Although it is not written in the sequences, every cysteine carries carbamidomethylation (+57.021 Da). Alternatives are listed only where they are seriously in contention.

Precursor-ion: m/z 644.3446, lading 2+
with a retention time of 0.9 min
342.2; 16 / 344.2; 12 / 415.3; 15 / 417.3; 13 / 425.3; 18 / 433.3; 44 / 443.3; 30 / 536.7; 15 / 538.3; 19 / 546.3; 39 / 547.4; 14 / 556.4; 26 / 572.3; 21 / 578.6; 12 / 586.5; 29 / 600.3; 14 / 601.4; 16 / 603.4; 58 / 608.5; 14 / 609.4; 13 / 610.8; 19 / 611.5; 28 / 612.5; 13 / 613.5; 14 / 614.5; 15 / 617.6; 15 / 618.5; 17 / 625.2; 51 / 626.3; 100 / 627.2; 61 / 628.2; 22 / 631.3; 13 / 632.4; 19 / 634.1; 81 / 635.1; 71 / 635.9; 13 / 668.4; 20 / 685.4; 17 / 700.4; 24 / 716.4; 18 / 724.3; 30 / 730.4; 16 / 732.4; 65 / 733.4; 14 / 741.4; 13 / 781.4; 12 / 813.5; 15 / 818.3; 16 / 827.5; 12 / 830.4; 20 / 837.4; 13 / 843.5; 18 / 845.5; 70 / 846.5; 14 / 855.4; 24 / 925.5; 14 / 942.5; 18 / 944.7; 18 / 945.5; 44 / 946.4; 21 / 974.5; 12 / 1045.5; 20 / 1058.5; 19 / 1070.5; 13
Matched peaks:
  433.3 y4
  546.3 y5
  603.4 y6
  732.4 y7
  845.5 y8
  974.5 y9
  1045.5 y10
  443.3 b4
  556.4 b5
  685.4 b6
  855.4 b8
  942.5 b9
  1070.5 b10
  425.3 b4-18
  538.3 b5-18
  724.3 b7-18
  837.4 b8-18
  415.3 a4 or y4-18
  827.5 y8-18 or a8
  547.4 y5 iso1
  733.4 y7 iso1
  846.5 y8 iso1
Peptide matches: {"EIAELEGLSQAK": 0.90}
Calculated monoisotopic mass: 1286.6718 Da
Explained intensity: 37%
Backbone bonds with an ion: 9 of 11
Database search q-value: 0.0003
Measured neutral mass: 1286.675 Da
Order not fixed by the main ion series: E1-I2, A11-K12

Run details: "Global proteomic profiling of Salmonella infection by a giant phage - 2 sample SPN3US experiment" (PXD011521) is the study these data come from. Peptides were generated by digestion with trypsin. Note that the instrument was LTQ Orbitrap Velos. Expect fragment mass errors of up to 0.5 m/z.